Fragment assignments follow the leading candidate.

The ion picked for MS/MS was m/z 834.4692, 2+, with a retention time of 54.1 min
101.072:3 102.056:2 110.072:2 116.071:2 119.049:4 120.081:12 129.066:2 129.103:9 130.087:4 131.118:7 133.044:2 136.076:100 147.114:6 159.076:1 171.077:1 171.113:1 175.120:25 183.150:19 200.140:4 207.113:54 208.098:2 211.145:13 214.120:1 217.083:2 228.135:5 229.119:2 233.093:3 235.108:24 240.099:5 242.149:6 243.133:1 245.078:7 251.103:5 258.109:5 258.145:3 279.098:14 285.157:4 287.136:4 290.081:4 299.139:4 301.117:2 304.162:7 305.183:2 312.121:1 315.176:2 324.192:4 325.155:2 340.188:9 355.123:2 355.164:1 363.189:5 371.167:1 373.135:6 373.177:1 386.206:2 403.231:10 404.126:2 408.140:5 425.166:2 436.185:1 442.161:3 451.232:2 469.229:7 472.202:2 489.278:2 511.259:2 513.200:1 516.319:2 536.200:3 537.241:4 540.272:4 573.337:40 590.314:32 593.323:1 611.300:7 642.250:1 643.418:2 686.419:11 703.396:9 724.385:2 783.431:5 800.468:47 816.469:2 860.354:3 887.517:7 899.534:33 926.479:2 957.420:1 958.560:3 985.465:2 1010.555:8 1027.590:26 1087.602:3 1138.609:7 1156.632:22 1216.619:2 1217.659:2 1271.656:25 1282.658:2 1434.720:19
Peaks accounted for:
y6: 590.314
y7: 703.396
y1-18: 129.103
y9: 887.517
y1: 147.114
b2: 242.149
y1-17: 130.087
y2-18: 200.140
Q immonium: 101.072
y11: 1087.602
y10: 958.560
y8: 816.469
E immonium: 102.056
y3: 305.183
y12: 1216.619
Best match: LQPLEEAAILPSTSAK
Chance of being right: 0.90
Alternatives: n/a
Molecular formula: C74H126N18O25; Theoretical neutral mass: 1666.9142 Da; Cleavages seen: 10 of 15; Protein match: CRISPR system single-strand-specific deoxyribonuclease Cas10/Csm1 (subtype III-A) (HMPREF9195_00773, A0AA87NSV9); Location: 121-136; Measured neutral mass: 1666.924 Da; Order not fixed by the main ion series: L1-Q2, P3-L4, P11-T13, S14-A15
Further peaks fit a co-eluting peptide: AYYDEQVNIGLVER, charge 2, m/z 834.92; its peaks: y1 175.120, b2 235.108, y2 304.162, y3 403.231, b4 513.200, y5 573.337, y6 686.419, y8 899.534, y9 1027.590, y10 1156.632, y11 1271.656, y12 1434.720

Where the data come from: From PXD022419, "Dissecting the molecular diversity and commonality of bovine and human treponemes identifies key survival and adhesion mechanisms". Recorded for this sample: material: cell pellet. The protein sample was treated with trypsin for digestion. The experiment used Q Exactive as its mass spectrometer.